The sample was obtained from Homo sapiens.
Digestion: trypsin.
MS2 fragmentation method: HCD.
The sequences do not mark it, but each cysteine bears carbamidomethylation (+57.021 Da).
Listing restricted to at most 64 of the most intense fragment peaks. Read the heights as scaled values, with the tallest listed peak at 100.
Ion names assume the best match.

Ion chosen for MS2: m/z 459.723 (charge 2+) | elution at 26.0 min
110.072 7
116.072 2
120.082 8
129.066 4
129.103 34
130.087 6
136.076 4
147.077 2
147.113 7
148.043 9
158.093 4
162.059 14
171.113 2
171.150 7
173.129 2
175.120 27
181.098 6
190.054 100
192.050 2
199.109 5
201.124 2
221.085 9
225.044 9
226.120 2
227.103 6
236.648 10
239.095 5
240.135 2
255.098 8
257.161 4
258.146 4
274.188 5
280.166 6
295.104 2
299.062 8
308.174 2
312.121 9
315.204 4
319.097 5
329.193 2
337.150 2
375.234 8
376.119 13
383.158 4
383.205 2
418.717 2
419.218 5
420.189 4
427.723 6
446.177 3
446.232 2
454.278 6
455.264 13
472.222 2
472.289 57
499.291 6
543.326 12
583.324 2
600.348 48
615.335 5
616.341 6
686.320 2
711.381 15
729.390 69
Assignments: 175.120 (y1); 274.188 (y2); 375.234 (y3); 472.289 (y4); 236.648 (y4 2+); 543.326 (y5); 600.348 (y6); 729.390 (y7); 190.054 (b1); 319.097 (b2); 376.119 (b3); 158.093 (y1-NH3); 257.161 (y2-NH3); 454.278 (y4-H2O); 455.264 (y4-NH3); 583.324 (y6-NH3); 711.381 (y7-H2O); 255.098 (b2-CH4SO); 312.121 (b3-CH4SO); 383.158 (b4-CH4SO); 162.059 (a1); 427.723 (precursor-CH4SO 2+); 129.066 (internal GA); 171.113 (internal PT-CO); 173.129 (internal TV-CO); 181.098 (internal PT-H2O); 199.109 (internal PT); 201.124 (internal TV); 226.120 (internal GAP)
Possible peptides:
1. [Acetyl]-M[Oxidation]EGAPTVR: 99%
Molecular formula: C37H63N11O14S
Calculated monoisotopic mass: 917.4277 Da
Matched intensity: 71%
Backbone bonds with an ion: 7 of 7
Source protein: Protein Aster-C (GRAMD1C, Q8IYS0)
Location: 1-8
Measured neutral mass: 917.431 Da
Stretches of unproven order: none